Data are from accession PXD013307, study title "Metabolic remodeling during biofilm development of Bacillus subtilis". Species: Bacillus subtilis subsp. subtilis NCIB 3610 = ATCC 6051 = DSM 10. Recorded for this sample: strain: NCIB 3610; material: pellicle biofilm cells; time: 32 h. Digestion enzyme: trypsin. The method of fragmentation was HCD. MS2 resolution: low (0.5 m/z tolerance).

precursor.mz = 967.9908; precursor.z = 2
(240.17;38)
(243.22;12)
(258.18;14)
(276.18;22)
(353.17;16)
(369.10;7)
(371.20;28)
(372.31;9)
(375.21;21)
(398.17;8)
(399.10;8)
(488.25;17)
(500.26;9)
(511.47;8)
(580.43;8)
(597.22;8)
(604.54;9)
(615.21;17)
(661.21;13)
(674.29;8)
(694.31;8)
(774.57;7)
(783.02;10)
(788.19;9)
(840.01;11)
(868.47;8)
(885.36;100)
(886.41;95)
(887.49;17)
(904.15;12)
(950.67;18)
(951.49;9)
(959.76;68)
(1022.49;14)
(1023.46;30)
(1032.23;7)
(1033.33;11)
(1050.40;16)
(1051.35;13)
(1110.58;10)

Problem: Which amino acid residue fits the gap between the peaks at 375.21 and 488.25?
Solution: The match is leucine or isoleucine (L/I): gap 113.04, residue mass 113.08.

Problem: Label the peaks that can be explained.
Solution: 240.17 -> b2-H2O | 258.18 -> b2 | 276.18 -> y2 | 353.17 -> b3-H2O | 371.20 -> b3 | 372.31 -> b3 M+1 | 375.21 -> y3 | 488.25 -> y4 | 500.26 -> b4 | 597.22 -> b5-H2O | 615.21 -> b5 | 674.29 -> y5 | 783.02 -> y13^2 | 868.47 -> y7-NH3 | 885.36 -> y7 | 959.76 -> precursor-NH3^2 | 1022.49 -> y8 | 1033.33 -> b9-NH3 | 1050.40 -> b9

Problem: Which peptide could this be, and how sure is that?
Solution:
  EKIEDNPSHPNWIVTR 0.99

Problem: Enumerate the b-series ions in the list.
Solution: b2, b3, b4, b5 and b9.